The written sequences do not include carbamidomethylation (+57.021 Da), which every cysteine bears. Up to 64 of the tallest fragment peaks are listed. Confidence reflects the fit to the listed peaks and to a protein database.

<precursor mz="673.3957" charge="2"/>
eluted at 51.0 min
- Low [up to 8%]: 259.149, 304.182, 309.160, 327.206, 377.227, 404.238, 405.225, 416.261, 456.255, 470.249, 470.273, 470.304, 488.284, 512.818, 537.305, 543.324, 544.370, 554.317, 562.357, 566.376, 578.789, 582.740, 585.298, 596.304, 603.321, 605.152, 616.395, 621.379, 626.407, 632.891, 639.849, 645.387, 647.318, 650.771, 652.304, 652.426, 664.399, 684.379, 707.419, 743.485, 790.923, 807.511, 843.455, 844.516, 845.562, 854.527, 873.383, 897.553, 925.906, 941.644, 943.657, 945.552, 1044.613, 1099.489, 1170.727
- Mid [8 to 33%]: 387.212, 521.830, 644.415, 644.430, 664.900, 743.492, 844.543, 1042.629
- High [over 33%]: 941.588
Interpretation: FGVTPTVTAALLR, 90%
Formula: C62H104N16O17; Precursor mass error: +0.2 ppm; Backbone bonds with an ion: 5 of 12; Organism: Arabidopsis thaliana; Observed mass: 1344.777 Da
Peak labels: 941.588 y9+, 844.543 y8+, 1042.629 y10+, 644.415 y6+, 664.399 p-H2O++, 562.357 y11-H2O++, 743.485 y7+, 603.321 b6+, 684.379 b7-H2O+, 626.407 y6-H2O+, 512.818 y10-H2O++

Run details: The biological source of the sample is Arabidopsis thaliana. Seedling proteins extracted in sucrose/Tris buffer, anti-GFP magnetic bead immunoprecipitation, DTT reduction, iodoacetamide alkylation, trypsin digestion; Easy-nLC 1200 coupled to timsTOF Pro LC-MS/MS. Conditions of this sample: material: seedlings; time: 10 days; extract: anti-GFP immunoprecipitation. Proteins were cut into peptides with trypsin. Which instrument and fragmentation? timsTOF Pro and CID.